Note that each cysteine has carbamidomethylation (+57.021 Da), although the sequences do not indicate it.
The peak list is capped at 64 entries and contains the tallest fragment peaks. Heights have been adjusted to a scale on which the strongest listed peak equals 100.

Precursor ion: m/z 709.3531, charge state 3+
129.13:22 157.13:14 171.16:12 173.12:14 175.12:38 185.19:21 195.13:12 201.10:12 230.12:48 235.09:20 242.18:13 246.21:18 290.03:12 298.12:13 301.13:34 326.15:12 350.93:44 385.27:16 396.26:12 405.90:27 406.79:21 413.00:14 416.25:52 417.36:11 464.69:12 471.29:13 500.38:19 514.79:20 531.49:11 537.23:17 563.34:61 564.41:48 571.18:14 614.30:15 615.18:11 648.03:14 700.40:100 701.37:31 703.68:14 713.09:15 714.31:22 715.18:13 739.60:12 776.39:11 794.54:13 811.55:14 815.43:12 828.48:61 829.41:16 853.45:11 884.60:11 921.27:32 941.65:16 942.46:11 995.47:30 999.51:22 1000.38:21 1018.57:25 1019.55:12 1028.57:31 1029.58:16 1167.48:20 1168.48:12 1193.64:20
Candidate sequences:
#1 IATHCTEADVSIQHFGLAR (confidence 99%)
Mods: only the fixed ones
Theoretical neutral mass: 2125.0375 Da
Explained intensity: 50%
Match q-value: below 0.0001
Protein: 4-hydroxy-2-oxovalerate aldolase 2 (bphI-2, A0R4S6)
Residues: 115-133
Taxon: Mycolicibacterium smegmatis
Neutral mass: 2125.037 Da
Order not fixed by the main ion series: I1-A2, H4-D9
Assignments:
129.13 22 ?
157.13 14 a2 or y1-H2O
171.16 12 ?
173.12 14 ?
175.12 38 y1
185.19 21 b2
195.13 12 ?
201.10 12 ?
230.12 48 ?
235.09 20 ?
242.18 13 ?
246.21 18 y2
290.03 12 ?
298.12 13 ?
301.13 34 ?
326.15 12 ?
350.93 44 y6 2+
385.27 16 ?
396.26 12 ?
405.90 27 ?
406.79 21 ?
413.00 14 ?
416.25 52 y4
417.36 11 y4 M+1
464.69 12 ?
471.29 13 y8 2+
500.38 19 b9 2+
514.79 20 y9 2+
531.49 11 ?
537.23 17 ?
563.34 61 y5
564.41 48 ?
571.18 14 ?
614.30 15 ?
615.18 11 ?
648.03 14 ?
700.40 100 y6
701.37 31 y6 M+1
703.68 14 precursor-H2O 3+
713.09 15 ?
714.31 22 b13 2+
715.18 13 ?
739.60 12 ?
776.39 11 ?
794.54 13 ?
811.55 14 ?
815.43 12 ?
828.48 61 y7
829.41 16 y7 M+1
853.45 11 ?
884.60 11 b16 2+
921.27 32 y16 2+
941.65 16 ?
942.46 11 ?
995.47 30 ?
999.51 22 b9
1000.38 21 ?
1018.57 25 ?
1019.55 12 ?
1028.57 31 y9
1029.58 16 y9 M+1
1167.48 20 b11-H2O
1168.48 12 b11-H2O M+1
1193.64 20 ?

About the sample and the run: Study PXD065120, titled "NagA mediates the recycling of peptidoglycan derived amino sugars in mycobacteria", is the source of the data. In terms of species, the sample is from Mycolicibacterium smegmatis. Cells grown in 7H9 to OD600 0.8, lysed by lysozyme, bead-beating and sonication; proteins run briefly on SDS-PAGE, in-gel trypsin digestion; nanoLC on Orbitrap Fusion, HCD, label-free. The sample: material: whole cells; medium: Middlebrook 7H9; time: mid-exponential phase (OD600 0.8); genotype: wild type. The digestion used trypsin. The experiment used Orbitrap Fusion as its mass spectrometer. The fragment scans are low resolution (about ±0.5 m/z).